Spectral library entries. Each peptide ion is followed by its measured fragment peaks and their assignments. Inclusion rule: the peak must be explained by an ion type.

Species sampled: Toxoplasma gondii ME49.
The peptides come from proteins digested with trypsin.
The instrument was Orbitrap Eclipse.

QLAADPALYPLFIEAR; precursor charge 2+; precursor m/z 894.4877
120.080; I=0.03 (imm(F))
136.075; I=0.02 (imm(Y))
169.096; I=0.04 (internal-PA)
175.119; I=0.04 (y(1))
211.144; I=0.02 (internal-PL)
214.154; I=0.10 (a(2))
224.139; I=0.04 (b(2)-H2O)
225.123; I=0.03 (b(2)-NH3)
242.149; I=0.08 (b(2))
246.156; I=0.04 (y(2))
258.108; I=0.05 (internal-AAD)
282.180; I=0.04 (internal-PAL)
284.124; I=0.02 (internal-ADP)
295.176; I=0.03 (b(3)-H2O)
296.160; I=0.09 (b(3)-NH3)
313.187; I=0.10 (b(3))
366.212; I=0.04 (b(4)-H2O)
367.197; I=0.03 (b(4)-NH3)
445.247; I=0.02 (internal-PALY)
481.241; I=0.15 (b(5)-H2O)
482.223; I=0.03 (b(5)-NH3)
579.279; I=0.02 (b(6)-NH3)
650.318; I=0.02 (b(7)-NH3)
828.468; I=0.02 (y(7)-NH3)
845.488; I=0.29 (y(7))
885.484; I=0.06 (parent-H2O^2)
1008.552; I=0.20 (y(8))
1121.634; I=0.11 (y(9))
1192.670; I=0.07 (y(10))
1289.726; I=1.00 (y(11))
1404.752; I=0.15 (y(12))
1475.790; I=0.11 (y(13))
1546.822; I=0.14 (y(14))
Match confidence: confident, 99%

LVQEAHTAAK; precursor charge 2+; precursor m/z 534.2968
84.044; I=0.06 (imm(E-H2O))
84.081; I=0.12 (imm(K-NH3))
86.096; I=0.41 (imm(L/I))
101.071; I=0.17 (imm(Q))
110.071; I=0.04 (imm(H))
129.102; I=0.22 (y(1)-H2O)
130.086; I=0.08 (y(1)-NH3)
147.113; I=0.13 (y(1))
185.165; I=1.00 (a(2))
213.160; I=0.29 (b(2))
218.150; I=0.08 (y(2))
228.135; I=0.07 (internal-VQ)
255.146; I=0.16 (y(5)-H2O^2)
258.109; I=0.05 (internal-QE)
289.188; I=0.07 (y(3))
341.220; I=0.08 (b(3))
390.236; I=0.17 (y(4))
419.216; I=0.53 (y(8)-H2O^2)
419.708; I=0.57 (y(8)-NH3^2)
428.221; I=0.25 (y(8)^2)
466.206; I=0.04 (internal-QEAH)
477.755; I=0.31 (y(9)^2)
525.293; I=0.05 (parent-H2O^2)
527.296; I=0.16 (y(5))
598.333; I=0.32 (y(6))
678.359; I=0.04 (b(6))
727.375; I=0.52 (y(7))
837.423; I=0.23 (y(8)-H2O)
838.407; I=0.50 (y(8)-NH3)
855.433; I=0.97 (y(8))
921.477; I=0.05 (b(9))
954.502; I=0.13 (y(9))
Match confidence: confident, 99%

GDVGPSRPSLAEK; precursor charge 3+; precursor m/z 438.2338
102.055; I=0.07 (imm(E))
129.102; I=0.40 (y(1)-H2O)
130.085; I=0.22 (y(1)-NH3)
145.060; I=0.07 (a(2))
147.112; I=0.34 (y(1))
173.056; I=0.10 (b(2))
258.145; I=0.22 (y(2)-H2O)
276.156; I=0.08 (y(2))
347.192; I=0.06 (y(3))
444.251; I=0.12 (y(8)^2)
492.777; I=0.36 (y(9)^2)
521.288; I=1.00 (y(10)^2)
570.825; I=0.14 (y(11)^2)
638.363; I=0.06 (internal-PSRPSL)
644.367; I=0.07 (y(6))
887.503; I=0.06 (y(8))
Match confidence: confident, 99%

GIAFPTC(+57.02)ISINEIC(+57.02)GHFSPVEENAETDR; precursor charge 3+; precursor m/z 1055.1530
120.081; I=0.22 (imm(F))
143.118; I=0.41 (a(2))
171.113; I=0.78 (b(2))
175.119; I=0.22 (y(1))
197.129; I=0.11 (internal-PV)
199.108; I=0.10 (internal-PT)
242.150; I=1.00 (b(3))
341.129; I=0.19 (internal-PTC(+57.02)-H2O)
357.176; I=0.07 (internal-INE)
359.139; I=0.23 (internal-PTC(+57.02))
391.194; I=0.10 (y(3))
472.225; I=0.13 (internal-PTC(+57.02)I)
559.257; I=0.07 (internal-PTC(+57.02)IS)
591.278; I=0.08 (y(5))
705.317; I=0.14 (y(6))
765.847; I=0.08 (y(13)^2)
834.361; I=0.15 (y(7))
874.373; I=0.09 (y(15)^2)
963.406; I=0.15 (y(8))
974.773; I=0.06 (y(25)^3)
1052.458; I=0.19 (y(18)^2)
1108.994; I=0.10 (y(19)^2)
1143.511; I=0.06 (y(20)-H2O^2)
1152.515; I=0.39 (y(20)^2)
1159.524; I=0.65 (y(10))
1209.056; I=0.19 (y(21)^2)
1246.557; I=0.64 (y(11))
1289.069; I=0.20 (y(22)^2)
1339.594; I=0.12 (y(23)^2)
1340.098; I=0.22 (y(23)^2 isotope)
1379.116; I=0.11 (y(24)-H2O^2)
1388.126; I=0.50 (y(24)^2)
1388.623; I=0.98 (y(24)^2 isotope)
1393.624; I=0.42 (y(12))
1530.681; I=0.15 (y(13))
1587.699; I=0.19 (y(14))
1747.729; I=0.24 (y(15))
1860.822; I=0.08 (y(16))
Match confidence: confident, 99%